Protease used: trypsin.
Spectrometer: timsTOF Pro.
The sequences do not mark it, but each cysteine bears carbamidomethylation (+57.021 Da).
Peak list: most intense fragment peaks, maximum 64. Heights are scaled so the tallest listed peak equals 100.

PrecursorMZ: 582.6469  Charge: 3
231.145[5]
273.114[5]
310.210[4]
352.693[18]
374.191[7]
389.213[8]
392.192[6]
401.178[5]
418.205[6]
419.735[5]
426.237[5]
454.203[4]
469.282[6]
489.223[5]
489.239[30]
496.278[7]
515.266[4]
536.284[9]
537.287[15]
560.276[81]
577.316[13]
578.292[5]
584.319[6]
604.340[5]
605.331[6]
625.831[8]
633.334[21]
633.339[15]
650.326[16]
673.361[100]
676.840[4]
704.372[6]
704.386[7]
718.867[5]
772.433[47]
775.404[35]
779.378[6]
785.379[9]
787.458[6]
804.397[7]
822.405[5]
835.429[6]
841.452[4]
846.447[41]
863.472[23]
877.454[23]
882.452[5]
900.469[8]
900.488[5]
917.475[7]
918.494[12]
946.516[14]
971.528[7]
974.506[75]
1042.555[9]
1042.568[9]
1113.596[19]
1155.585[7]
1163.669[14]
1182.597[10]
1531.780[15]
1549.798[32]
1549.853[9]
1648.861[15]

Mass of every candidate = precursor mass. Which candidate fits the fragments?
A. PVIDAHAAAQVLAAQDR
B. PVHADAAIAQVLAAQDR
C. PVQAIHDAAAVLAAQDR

Answer A: PVIDAHAAAQVLAAQDR. Matches among the b and y ions: 22 for A, 13 for B and 10 for C.

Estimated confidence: almost certain
Ions assigned: 273.11 y2-NH3 | 310.21 b3 | 352.69 b7^2 | 401.18 y3-NH3 | 418.21 y3 | 489.24 y4 | 496.28 b5 | 537.29 b11^2 | 560.28 y5 | 625.83 y12^2 | 633.33 b6 | 673.36 y6 | 704.37 b7 | 718.87 y14^2 | 772.43 y7 | 775.40 b8 | 846.45 b9 | 900.49 y8 | 971.53 y9 | 974.51 b10 | 1042.57 y10 | 1113.60 y11 | 1531.78 y15-H2O | 1549.80 y15 | 1648.86 y16